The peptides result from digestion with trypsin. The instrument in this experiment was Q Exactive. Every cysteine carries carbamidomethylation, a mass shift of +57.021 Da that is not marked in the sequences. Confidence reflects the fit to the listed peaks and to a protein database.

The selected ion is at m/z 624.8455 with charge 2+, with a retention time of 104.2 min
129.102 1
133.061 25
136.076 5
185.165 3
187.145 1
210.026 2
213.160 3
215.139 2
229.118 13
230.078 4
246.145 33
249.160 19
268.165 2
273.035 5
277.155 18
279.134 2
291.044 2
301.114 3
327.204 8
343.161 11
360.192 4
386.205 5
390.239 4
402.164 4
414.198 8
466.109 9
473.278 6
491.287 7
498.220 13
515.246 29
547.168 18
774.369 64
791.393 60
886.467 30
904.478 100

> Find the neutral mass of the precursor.
Computed: 1247.676 Da. Method: (m/z − 1.00728) × 2.

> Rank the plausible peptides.
IYLTADNLVLN
Probability correct: 0.99

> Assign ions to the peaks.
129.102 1 ?
133.061 25 y1
136.076 5 immonium Y
185.165 3 internal LV-CO
187.145 1 internal LT-CO
210.026 2 ?
213.160 3 internal LV
215.139 2 internal LT
229.118 13 y2-NH3
230.078 4 internal DN
246.145 33 y2
249.160 19 a2
268.165 2 ?
273.035 5 ?
277.155 18 b2
279.134 2 ?
291.044 2 ?
301.114 3 internal ADN
327.204 8 y3-H2O
343.161 11 internal DNL
360.192 4 ?
386.205 5 ?
390.239 4 b3
402.164 4 internal TADN
414.198 8 internal ADNL
466.109 9 ?
473.278 6 b4-H2O
491.287 7 b4
498.220 13 ?
515.246 29 ?
547.168 18 ?
774.369 64 b7-NH3
791.393 60 b7
886.467 30 b8-H2O
904.478 100 b8

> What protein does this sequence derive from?
Prohibitin-2 (PHB2, Q99623), residues 271 to 281.